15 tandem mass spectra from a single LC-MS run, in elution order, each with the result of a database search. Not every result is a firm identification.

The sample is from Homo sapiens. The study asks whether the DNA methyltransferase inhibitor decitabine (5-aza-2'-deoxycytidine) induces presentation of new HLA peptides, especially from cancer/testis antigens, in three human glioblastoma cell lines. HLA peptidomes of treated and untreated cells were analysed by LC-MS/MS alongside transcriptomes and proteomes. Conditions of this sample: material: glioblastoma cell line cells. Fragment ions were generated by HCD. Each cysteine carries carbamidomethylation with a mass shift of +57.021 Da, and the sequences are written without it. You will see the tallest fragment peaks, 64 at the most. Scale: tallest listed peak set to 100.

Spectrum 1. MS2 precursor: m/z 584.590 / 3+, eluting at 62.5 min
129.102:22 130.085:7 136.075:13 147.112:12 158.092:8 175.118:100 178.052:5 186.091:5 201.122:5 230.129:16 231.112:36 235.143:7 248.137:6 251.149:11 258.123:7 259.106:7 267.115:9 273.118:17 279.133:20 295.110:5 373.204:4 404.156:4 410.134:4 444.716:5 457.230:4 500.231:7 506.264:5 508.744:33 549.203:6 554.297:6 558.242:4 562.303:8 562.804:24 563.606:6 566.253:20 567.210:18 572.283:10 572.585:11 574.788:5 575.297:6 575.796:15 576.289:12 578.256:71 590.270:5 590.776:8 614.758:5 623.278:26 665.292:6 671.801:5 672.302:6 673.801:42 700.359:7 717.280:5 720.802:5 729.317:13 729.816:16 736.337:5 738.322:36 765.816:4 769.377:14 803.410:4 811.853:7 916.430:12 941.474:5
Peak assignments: immonium Y at 136.08; y1-NH3 at 158.09; y1 at 175.12; a2 at 248.14; b2-H2O at 258.12; b2-NH3 at 259.11; y6^2+ at 444.72; y3-H2O at 457.23; y7-NH3^2+ at 500.23; y7^2+ at 508.74; y8^2+ at 566.25; y4 at 572.28; precursor-H2O^3+ at 578.26; y9-NH3^2+ at 614.76; y9^2+ at 623.28; y10-NH3^2+ at 665.29; y10^2+ at 673.80; b6-H2O at 717.28; y11-H2O^2+ at 729.32; y11-NH3^2+ at 729.82; y11^2+ at 738.32; y12^2+ at 811.85
Candidate: QFETNDQCRPYHR isolated at M+1
Assignment confidence: 0.75
Alternatives: Q(deam)FETNDQCRPYHR, probability 0.15

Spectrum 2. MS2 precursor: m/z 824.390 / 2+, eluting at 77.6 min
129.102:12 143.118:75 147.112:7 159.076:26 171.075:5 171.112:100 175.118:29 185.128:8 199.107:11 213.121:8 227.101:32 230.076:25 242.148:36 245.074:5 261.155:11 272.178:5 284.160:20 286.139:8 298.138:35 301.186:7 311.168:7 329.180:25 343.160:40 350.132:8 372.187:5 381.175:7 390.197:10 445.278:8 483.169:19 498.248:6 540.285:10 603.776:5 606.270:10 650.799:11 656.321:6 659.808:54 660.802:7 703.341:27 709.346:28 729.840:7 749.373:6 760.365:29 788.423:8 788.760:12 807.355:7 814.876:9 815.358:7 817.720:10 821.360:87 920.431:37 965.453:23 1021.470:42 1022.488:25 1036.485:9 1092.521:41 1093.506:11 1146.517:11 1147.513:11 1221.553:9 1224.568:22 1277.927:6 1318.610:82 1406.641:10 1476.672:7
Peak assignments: y1-H2O at 129.10; a2 at 143.12; y1 at 147.11; int AS at 159.08; b2 at 171.11; int PE-CO at 199.11; int PE at 227.10; b3 at 242.15; int DE at 245.07; y2 at 261.16; int PEA at 298.14; a4 at 301.19; b4-H2O at 311.17; b4 at 329.18; y3-H2O at 372.19; y3 at 390.20; y5 at 606.27; y12-H2O^2+ at 650.80; y12^2+ at 659.81; b8-H2O at 709.35; y14-H2O^2+ at 729.84; y7 at 821.36; y8 at 920.43; y9 at 1021.47; y10 at 1092.52; y11 at 1221.55; y12 at 1318.61; y14 at 1476.67
Candidate: AVASPEATVSQTDENK isolated at M+1
Assignment confidence: 0.90
Calculated mass: 1645.7795 Da; Intensity explained: 64%; Stretches of unproven order: A1-V2, S10-Q11, T12-D13

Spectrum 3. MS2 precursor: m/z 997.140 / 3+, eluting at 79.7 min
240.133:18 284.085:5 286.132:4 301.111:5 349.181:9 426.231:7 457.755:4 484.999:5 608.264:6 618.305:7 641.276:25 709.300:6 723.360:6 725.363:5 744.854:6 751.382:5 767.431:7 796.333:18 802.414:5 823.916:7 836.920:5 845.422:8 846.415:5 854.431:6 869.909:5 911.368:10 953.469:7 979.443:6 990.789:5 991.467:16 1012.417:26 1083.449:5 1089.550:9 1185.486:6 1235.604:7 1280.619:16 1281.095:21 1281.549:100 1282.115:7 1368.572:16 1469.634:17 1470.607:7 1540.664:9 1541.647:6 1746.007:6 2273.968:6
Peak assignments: b2-NH3 at 284.09; b2 at 301.11; y3 at 349.18; int EKPA at 426.23; y6 at 608.26; b11-NH3^2+ at 618.31; y13^2+ at 641.28; y7 at 709.30; b14-H2O^2+ at 751.38; y8 at 796.33; b15-NH3^2+ at 802.41; b16-H2O^2+ at 845.42; b7 at 854.43; y9 at 911.37; b18^2+ at 953.47; precursor-H2O^3+ at 990.79; y10 at 1012.42; y11 at 1083.45; b11-NH3 at 1235.60; y26^2+ at 1280.62; y13 at 1281.55; y14 at 1368.57; y15 at 1469.63; y16 at 1540.66
Candidate: (carb)-QEKPAEKPAETPVATSPTATDSTSGDSSR isolated at M+1
Assignment confidence: 0.90
Calculated mass: 2987.3956 Da; Intensity explained: 67%; Stretches of unproven order: Q1-E2, P4-K7, P8-V13, P17-T18, S24-D26, S27-R29

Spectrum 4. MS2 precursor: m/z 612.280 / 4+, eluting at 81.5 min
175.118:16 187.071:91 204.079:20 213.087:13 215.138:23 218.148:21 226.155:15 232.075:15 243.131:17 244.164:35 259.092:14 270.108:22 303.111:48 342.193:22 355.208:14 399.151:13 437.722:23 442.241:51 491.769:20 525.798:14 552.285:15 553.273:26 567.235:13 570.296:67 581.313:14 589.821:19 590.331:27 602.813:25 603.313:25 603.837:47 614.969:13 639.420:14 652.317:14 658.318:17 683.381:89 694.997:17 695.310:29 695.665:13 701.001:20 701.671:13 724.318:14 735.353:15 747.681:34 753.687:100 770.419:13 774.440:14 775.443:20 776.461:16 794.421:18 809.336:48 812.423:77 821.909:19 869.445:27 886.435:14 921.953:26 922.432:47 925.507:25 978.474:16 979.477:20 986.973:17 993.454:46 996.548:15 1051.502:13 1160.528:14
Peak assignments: b2 at 187.07; int LE-CO at 215.14; y2 at 218.15; int LE at 243.13; int EE at 259.09; y6^2+ at 342.19; y3 at 355.21; y4 at 442.24; y5-H2O at 552.29; y5-NH3 at 553.27; y5 at 570.30; y16^3+ at 614.97; y6 at 683.38; y18^3+ at 701.00; y20^3+ at 753.69; y7-H2O at 794.42; y7 at 812.42; y14^2+ at 821.91; y15^2+ at 886.44; y16^2+ at 921.95; y8 at 925.51; y9 at 996.55
Candidate: GEGTEEAECKKDDALELQSHAK isolated at M+1
Assignment confidence: 0.90
Calculated mass: 2444.1125 Da; Intensity explained: 46%; Stretches of unproven order: G1-E2, G3-T4, C9-D13, A21-K22

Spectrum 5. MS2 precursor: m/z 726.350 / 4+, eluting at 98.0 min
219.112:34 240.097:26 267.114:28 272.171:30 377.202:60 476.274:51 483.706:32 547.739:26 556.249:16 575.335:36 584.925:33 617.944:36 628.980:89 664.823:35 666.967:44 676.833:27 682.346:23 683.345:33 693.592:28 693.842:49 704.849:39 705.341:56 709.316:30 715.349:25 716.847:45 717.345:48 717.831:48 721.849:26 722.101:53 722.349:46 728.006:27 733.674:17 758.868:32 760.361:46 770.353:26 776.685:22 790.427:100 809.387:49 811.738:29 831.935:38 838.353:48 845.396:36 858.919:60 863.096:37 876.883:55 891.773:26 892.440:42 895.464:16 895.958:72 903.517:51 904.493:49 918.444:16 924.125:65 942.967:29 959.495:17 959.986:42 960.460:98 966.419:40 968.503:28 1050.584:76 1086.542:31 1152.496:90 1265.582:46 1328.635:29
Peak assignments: y3 at 377.20; y4 at 476.27; b9^2+ at 483.71; b10^2+ at 547.74; y5 at 575.34; b15^3+ at 584.93; b16^3+ at 617.94; b17^3+ at 666.97; b7 at 709.32; precursor-NH3^4+ at 721.85; precursor-NH3^4+ 13C at 722.10; precursor-NH3^4+ 13C2 at 722.35; b19^3+ at 733.67; y7 at 790.43; b21^3+ at 809.39; y14-NH3^2+ at 831.94; b8 at 838.35; b15^2+ at 876.88; y23^3+ at 891.77; y15-H2O^2+ at 895.46; y15-NH3^2+ at 895.96; y8 at 903.52; y15^2+ at 904.49; y24^3+ at 924.13; y16-H2O^2+ at 959.50; y16-NH3^2+ at 959.99; b9 at 966.42; y16^2+ at 968.50; y9 at 1050.58; y23-NH3^2+ at 1328.64
Candidate: MPSHQGAEQQQQQHHVFISQVVTEK isolated at M+1
Assignment confidence: 0.30
Alternatives: MPSHQGAEQQQQQ(deam)HHVFISQVVTEK, probability 0.20; MPSHQGAEQQQQ(deam)QHHVFISQVVTEK, probability 0.20; MPSHQGAEQQQ(deam)QQHHVFISQVVTEK, probability 0.15

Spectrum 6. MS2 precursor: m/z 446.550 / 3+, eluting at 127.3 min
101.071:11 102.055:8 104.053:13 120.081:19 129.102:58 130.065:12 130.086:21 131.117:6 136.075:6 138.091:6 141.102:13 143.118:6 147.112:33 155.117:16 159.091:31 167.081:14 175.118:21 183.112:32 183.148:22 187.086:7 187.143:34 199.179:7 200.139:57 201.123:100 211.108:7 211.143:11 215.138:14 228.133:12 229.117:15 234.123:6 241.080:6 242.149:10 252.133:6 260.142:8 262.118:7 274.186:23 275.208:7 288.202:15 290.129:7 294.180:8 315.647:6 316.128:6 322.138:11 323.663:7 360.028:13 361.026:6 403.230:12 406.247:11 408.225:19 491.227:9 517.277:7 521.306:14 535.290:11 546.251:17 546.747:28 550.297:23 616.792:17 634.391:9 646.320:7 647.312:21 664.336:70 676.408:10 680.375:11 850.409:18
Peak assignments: immonium Q at 101.07; immonium E at 102.06; immonium M at 104.05; y1-H2O at 129.10; y1-NH3 at 130.09; y1 at 147.11; immonium W at 159.09; a2 at 200.14; b2-NH3 at 211.11; b2 at 228.13; y2 at 275.21; y5-H2O^2+ at 323.66; y3 at 406.25; y7^2+ at 491.23; y4-H2O at 517.28; y4 at 535.29; y8-H2O^2+ at 546.25; y8-NH3^2+ at 546.75; y5-H2O at 646.32; y5 at 664.34; y6 at 850.41
Candidate: NLQMWEEMKK isolated at M+1
Assignment confidence: 0.90
Calculated mass: 1335.6315 Da; Intensity explained: 41%; Stretches of unproven order: N1-L2

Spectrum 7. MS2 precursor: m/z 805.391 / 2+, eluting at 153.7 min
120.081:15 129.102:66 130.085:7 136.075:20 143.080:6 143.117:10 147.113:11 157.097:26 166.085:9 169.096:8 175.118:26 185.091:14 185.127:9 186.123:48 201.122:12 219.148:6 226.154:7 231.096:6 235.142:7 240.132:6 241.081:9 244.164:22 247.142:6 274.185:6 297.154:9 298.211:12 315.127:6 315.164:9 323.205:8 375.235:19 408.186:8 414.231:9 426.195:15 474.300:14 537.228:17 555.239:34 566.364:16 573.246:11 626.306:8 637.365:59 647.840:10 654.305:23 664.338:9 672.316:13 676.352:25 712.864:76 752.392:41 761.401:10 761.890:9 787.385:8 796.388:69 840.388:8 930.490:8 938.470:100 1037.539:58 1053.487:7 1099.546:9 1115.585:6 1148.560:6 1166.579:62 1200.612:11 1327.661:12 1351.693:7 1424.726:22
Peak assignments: immonium Y at 136.08; y1 at 175.12; int GK at 186.12; int VT at 201.12; a2 at 231.10; b2-H2O at 241.08; y2 at 274.19; int EGK-H2O at 297.15; int EGK at 315.16; y3 at 375.24; int GKEV at 414.23; b4-H2O at 426.20; y4 at 474.30; b5-H2O at 555.24; b5 at 573.25; y5 at 637.37; y10^2+ at 647.84; b6-H2O at 654.31; b6 at 672.32; y11^2+ at 676.35; y6 at 752.39; precursor-H2O^2+ at 796.39; b7-H2O at 840.39; y7 at 938.47; y8 at 1037.54; y9-H2O at 1148.56; y9 at 1166.58; y11 at 1351.69
Candidate: EEGKEVWDYVTVR
Assignment confidence: 0.99
Calculated mass: 1608.7784 Da; Intensity explained: 60%; Stretches of unproven order: none

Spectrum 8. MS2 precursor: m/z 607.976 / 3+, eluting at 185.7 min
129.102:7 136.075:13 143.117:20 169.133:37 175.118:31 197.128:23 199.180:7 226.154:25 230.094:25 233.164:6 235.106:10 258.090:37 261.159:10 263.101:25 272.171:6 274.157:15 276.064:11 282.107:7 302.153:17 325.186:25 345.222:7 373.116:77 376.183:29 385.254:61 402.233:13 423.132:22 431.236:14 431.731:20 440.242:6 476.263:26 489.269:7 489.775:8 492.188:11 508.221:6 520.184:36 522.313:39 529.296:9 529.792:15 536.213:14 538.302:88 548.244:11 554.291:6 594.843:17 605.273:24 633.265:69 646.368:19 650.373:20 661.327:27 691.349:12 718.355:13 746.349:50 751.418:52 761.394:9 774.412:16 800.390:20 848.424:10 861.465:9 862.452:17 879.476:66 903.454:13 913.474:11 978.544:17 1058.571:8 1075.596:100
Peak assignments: int PV-CO at 169.13; y1 at 175.12; int PV at 197.13; a2 at 230.09; int FL-CO at 233.16; int DF-CO at 235.11; b2 at 258.09; int FL at 261.16; int DF at 263.10; int CD at 276.06; int PVQ at 325.19; b3 at 373.12; int DFL at 376.18; y3 at 385.25; int CDF at 423.13; y7-H2O^2+ at 431.24; y7-NH3^2+ at 431.73; y7^2+ at 440.24; int DFLI at 489.27; y8^2+ at 489.78; a4 at 492.19; b4 at 520.18; y4 at 522.31; y9-H2O^2+ at 529.30; y9-NH3^2+ at 529.79; int CDFL at 536.21; y9^2+ at 538.30; int PVQTQ at 554.29; y10^2+ at 594.84; a5 at 605.27; b5 at 633.27; y5 at 650.37; int PVQTQH at 691.35; a6 at 718.36; b6 at 746.35; y6 at 751.42; y7-H2O at 861.47; y14^2+ at 862.45; y7 at 879.48; y8 at 978.54; y9-NH3 at 1058.57; y9 at 1075.60
Candidate: PCDFLIPVQTQHPIR isolated at M+1
Assignment confidence: 0.90
Calculated mass: 1819.9403 Da; Intensity explained: 79%; Stretches of unproven order: P13-I14

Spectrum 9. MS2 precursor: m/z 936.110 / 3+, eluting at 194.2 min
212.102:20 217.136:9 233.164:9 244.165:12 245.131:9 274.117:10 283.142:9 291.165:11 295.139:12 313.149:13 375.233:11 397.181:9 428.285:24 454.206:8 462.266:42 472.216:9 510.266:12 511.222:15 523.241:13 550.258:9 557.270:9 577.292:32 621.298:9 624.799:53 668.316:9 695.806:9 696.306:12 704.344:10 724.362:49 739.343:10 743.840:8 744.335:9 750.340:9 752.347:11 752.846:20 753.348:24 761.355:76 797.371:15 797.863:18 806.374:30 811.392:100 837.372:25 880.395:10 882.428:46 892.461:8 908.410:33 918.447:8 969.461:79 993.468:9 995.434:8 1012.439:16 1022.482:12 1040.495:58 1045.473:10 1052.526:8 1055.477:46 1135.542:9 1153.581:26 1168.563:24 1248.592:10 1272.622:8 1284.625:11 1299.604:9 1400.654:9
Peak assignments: int NP at 212.10; int LM-CO at 217.14; int LM at 245.13; b2 at 274.12; int PNA at 283.14; int TGPG at 313.15; y3 at 375.23; int NPNA at 397.18; b4-H2O at 454.21; y4 at 462.27; b4 at 472.22; int PNANL at 510.27; y5 at 577.29; y6 at 724.36; y7 at 811.39; b9-H2O at 880.40; y8 at 882.43; y9 at 969.46; b10 at 1012.44; y10-H2O at 1022.48; y10 at 1040.50; y11 at 1153.58; y12 at 1284.63
Candidate: WSPTGPGTNNPNANLMLASASFDSTVR isolated at M+1
Assignment confidence: 0.90
Calculated mass: 2804.3188 Da; Intensity explained: 47%; Stretches of unproven order: W1-S2, P3-T4, G5-N10, P11-L15, T25-R27
Likely interfering peptide: LFPNTMLFASEACVGSK (2+, m/z 936.45): y3 at 291.17; y6 at 621.30; b6 at 704.34; y7 at 750.34; y8 at 837.37; y9 at 908.41; y10 at 1055.48; y11 at 1168.56; y12 at 1299.60; y13 at 1400.65

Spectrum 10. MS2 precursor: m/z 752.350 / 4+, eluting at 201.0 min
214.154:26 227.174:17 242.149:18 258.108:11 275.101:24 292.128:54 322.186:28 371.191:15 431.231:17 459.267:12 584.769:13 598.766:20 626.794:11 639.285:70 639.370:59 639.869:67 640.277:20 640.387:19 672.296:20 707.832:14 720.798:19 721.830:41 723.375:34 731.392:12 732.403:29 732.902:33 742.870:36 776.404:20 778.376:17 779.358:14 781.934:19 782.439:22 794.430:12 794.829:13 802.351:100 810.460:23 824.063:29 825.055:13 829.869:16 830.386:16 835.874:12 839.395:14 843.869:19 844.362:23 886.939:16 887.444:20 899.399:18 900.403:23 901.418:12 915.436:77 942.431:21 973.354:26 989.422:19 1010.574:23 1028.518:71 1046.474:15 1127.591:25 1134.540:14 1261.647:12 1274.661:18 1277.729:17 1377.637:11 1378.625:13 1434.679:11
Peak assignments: b2-NH3 at 275.10; b2 at 292.13; y2 at 322.19; y5 at 639.29; y6 at 802.35; y20^3+ at 824.06; y7 at 915.44; y15-H2O^2+ at 942.43; b16^2+ at 989.42; y8 at 1028.52; y9 at 1127.59; y10 at 1274.66; y11 at 1434.68
Candidate: YQEDPAFRPDQSHCFVILYGMEFR isolated at M+1
Assignment confidence: 0.90
Calculated mass: 3004.3636 Da; Intensity explained: 35%; Stretches of unproven order: Y1-Q2, E3-D4, P5-H13, G20-E22, F23-R24

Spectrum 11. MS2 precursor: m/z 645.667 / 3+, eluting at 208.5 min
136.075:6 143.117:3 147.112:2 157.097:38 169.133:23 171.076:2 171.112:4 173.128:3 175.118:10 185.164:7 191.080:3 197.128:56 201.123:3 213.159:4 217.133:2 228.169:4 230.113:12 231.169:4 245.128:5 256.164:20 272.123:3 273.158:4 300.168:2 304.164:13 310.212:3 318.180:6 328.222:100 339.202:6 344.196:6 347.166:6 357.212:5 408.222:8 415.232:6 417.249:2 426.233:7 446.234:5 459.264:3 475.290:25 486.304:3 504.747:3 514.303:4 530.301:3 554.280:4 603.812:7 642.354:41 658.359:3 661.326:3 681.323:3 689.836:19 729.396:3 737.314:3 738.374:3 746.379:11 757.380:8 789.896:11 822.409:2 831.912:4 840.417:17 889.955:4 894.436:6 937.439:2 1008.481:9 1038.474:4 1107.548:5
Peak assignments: int IG-CO at 143.12; b1 at 157.10; int PV-CO at 169.13; int IG at 171.11; int VT-CO at 173.13; y1 at 175.12; int PV at 197.13; int VT at 201.12; a2 at 228.17; b2 at 256.16; int GDV at 272.12; y5^2+ at 273.16; b3-H2O at 339.20; y3 at 347.17; b3 at 357.21; b4-H2O at 426.23; y4 at 446.23; y9^2+ at 504.75; y10^2+ at 554.28; y11^2+ at 603.81; y6 at 642.35; y12^2+ at 661.33; y13-NH3^2+ at 681.32; y13^2+ at 689.84; y14^2+ at 746.38; y7 at 757.38; y15^2+ at 789.90; y16-NH3^2+ at 831.91; y16^2+ at 840.42; y17^2+ at 889.96; y8 at 894.44; y9 at 1008.48; y10 at 1107.55
Candidate: (carb)-LVTSIGDVVNHDPVVGDR
Assignment confidence: 0.99
Calculated mass: 1933.9858 Da; Intensity explained: 58%; Stretches of unproven order: G16-D17

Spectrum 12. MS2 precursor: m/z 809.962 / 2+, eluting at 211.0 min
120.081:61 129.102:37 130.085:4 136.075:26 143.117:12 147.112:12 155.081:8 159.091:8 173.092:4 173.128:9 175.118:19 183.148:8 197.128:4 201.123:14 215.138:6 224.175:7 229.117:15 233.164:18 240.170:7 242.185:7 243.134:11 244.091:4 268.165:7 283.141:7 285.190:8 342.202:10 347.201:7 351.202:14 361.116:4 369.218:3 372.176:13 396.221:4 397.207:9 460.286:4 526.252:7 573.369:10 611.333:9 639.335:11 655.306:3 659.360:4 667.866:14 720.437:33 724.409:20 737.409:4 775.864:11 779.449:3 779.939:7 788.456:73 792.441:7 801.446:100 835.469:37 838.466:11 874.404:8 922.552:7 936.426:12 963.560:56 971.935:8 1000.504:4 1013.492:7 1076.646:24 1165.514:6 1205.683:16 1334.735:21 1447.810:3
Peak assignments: immonium F at 120.08; int TA-H2O at 155.08; int TA at 173.09; y1 at 175.12; int LT-H2O at 197.13; int LT at 215.14; int IK at 242.19; int IE at 243.13; b2-NH3 at 268.17; b2 at 285.19; y3 at 347.20; int IEE at 372.18; b3-H2O at 396.22; b3-NH3 at 397.21; y4 at 460.29; b4-NH3 at 526.25; y5 at 573.37; b5-NH3 at 639.34; y11-NH3^2+ at 659.36; y11^2+ at 667.87; y6 at 720.44; y12^2+ at 724.41; precursor-NH3^2+ at 801.45; y7 at 835.47; y8 at 963.56; y9 at 1076.65; y10 at 1205.68; y11 at 1334.74; y12 at 1447.81
Candidate: (carb)-KIEEIKDFLLTAR
Assignment confidence: 0.99
Calculated mass: 1617.9090 Da; Intensity explained: 57%; Stretches of unproven order: T11-A12

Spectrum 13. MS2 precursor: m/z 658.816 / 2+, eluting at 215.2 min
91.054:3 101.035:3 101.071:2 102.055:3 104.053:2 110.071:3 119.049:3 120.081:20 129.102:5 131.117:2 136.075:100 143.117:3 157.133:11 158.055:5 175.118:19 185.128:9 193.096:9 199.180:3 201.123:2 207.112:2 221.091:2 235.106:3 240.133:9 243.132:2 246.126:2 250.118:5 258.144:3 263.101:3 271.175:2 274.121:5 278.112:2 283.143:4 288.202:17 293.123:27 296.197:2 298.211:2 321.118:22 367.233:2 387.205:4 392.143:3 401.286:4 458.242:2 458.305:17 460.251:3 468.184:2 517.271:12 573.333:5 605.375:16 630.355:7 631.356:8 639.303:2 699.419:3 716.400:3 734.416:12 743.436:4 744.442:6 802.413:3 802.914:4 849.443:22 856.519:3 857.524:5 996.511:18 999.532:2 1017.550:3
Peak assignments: b1 at 101.04; immonium E at 102.06; immonium F at 120.08; immonium Y at 136.08; b2 at 158.06; y1 at 175.12; int GY-CO at 193.10; int GY at 221.09; int FD-CO at 235.11; int FD at 263.10; y2-NH3 at 271.18; y2 at 288.20; a3 at 293.12; b3 at 321.12; int FDE at 392.14; y3 at 401.29; y4 at 458.31; b4 at 468.18; y5 at 605.38; y6-H2O at 716.40; y6 at 734.42; y7 at 849.44; y8 at 996.51
Candidate: (carb)-GGYFDEFGIIR
Assignment confidence: 0.99
Calculated mass: 1315.6197 Da; Intensity explained: 67%; Stretches of unproven order: none

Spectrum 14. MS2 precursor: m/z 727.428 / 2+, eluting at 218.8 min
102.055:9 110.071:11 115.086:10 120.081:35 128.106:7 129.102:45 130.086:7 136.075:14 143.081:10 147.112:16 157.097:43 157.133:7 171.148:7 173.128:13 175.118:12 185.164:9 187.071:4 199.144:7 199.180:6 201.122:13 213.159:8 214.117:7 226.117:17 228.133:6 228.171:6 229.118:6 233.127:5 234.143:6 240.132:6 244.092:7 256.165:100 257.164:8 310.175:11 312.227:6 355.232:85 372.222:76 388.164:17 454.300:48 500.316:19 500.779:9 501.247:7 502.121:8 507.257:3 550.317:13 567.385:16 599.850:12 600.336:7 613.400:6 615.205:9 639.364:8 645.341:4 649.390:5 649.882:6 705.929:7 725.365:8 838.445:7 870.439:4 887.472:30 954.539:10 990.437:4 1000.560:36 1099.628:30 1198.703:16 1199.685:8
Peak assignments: a1 at 129.10; y1-NH3 at 130.09; y1 at 147.11; b1 at 157.10; int VV-CO at 171.15; int VL-CO at 185.16; int VV at 199.14; int VL at 213.16; int PQ at 226.12; int NL at 228.13; a2 at 228.17; b2 at 256.17; int VVL at 312.23; b3 at 355.23; y3 at 372.22; int LCN at 388.16; b4 at 454.30; y4 at 500.32; y8^2+ at 500.78; int LCNL at 501.25; y9^2+ at 550.32; b5 at 567.39; y10^2+ at 599.85; y5 at 613.40; y11^2+ at 649.39; y7-NH3 at 870.44; y7 at 887.47; b8 at 954.54; y8 at 1000.56; y9 at 1099.63; y10 at 1198.70
Candidate: (carb)-LVVVLCNLKPQK
Assignment confidence: 0.99
Calculated mass: 1452.8487 Da; Intensity explained: 71%; Stretches of unproven order: C6-N7, P10-Q11

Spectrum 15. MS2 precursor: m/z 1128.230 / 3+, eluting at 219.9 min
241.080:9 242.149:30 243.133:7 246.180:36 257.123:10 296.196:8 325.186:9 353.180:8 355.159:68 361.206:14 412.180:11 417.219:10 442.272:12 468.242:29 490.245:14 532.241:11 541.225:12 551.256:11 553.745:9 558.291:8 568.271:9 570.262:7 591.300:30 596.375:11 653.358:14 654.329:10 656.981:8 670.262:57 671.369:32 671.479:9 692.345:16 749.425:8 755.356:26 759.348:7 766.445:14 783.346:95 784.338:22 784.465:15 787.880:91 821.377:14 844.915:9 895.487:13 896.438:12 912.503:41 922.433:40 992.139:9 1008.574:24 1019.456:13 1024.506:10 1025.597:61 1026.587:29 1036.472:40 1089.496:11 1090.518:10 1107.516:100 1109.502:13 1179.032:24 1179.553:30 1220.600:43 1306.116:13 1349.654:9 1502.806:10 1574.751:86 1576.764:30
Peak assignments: int LQ at 242.15; int EI at 243.13; y2 at 246.18; int QQ at 257.12; int PEQ at 355.16; y3 at 361.21; int PQGE at 412.18; int IPEQ at 468.24; y4 at 490.25; int PQGEE at 541.23; b5 at 558.29; y5 at 591.30; b6-H2O at 653.36; int PQGEEE at 670.26; b6 at 671.37; y6 at 692.35; b7-H2O at 766.45; b7 at 784.47; y14^2+ at 787.88; y7 at 821.38; b8-NH3 at 895.49; b8 at 912.50; y8 at 922.43; b9-NH3 at 1008.57; y9-NH3 at 1019.46; b9 at 1025.60; y9 at 1036.47; y10-H2O at 1089.50; y10 at 1107.52; y21^2+ at 1179.03; y11 at 1220.60; y14 at 1574.75
Candidate: STLQQLLQLPQGEEEIPEQIANTETTEDVK isolated at M+1
Assignment confidence: 0.80
Alternatives: STLQQLLQLPQ(deam)GEEEIPEQIANTETTEDVK, probability 0.10